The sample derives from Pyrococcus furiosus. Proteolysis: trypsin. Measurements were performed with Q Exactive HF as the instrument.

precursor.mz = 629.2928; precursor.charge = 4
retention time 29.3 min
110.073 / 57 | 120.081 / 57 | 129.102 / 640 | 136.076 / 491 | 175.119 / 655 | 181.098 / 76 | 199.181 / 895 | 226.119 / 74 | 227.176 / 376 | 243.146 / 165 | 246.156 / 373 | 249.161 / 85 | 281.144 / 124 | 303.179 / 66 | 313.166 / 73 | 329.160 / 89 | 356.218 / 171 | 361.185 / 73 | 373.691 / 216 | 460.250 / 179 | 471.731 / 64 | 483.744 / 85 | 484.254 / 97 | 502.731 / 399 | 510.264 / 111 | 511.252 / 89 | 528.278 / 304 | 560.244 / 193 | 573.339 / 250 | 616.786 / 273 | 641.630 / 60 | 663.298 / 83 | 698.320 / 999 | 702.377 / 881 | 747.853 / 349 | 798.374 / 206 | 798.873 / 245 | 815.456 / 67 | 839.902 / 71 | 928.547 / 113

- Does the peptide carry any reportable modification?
  Yes, this peptide has oxidation on M7 and oxidation on M8.

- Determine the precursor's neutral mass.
  Subtract 1.00728 from the m/z and multiply the result by 4: 2513.142 Da.

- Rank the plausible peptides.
  KNPSTPM[Oxidation]M[Oxidation]TVYLDEEHRYDR
P(correct): 99%
Close rivals: none in contention

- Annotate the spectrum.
  175.119 → y1 +R
373.691 → y5 2+
502.731 → y7 2+ +EE
560.244 → y8 2+ +D
616.786 → y9 2+ +L
698.320 → y10 2+ +Y
747.853 → y11 2+ +V
798.374 → y12 2+ +T
243.146 → b2 +KN
528.278 → b5 +PST
313.166 → b6 2+ +P
226.119 → b2-NH3
510.264 → b5-H2O
511.252 → b5-NH3
110.073 → Imm-H
136.076 → Imm-Y
798.873 → y12 2+ isotope

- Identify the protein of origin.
  DNA-directed RNA polymerase subunit Rpo1C (rpo1C, Q8U0M5), residues 111 to 130.

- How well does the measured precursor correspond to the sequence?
  Error +4.2 ppm vs. calculated m/z 629.2902.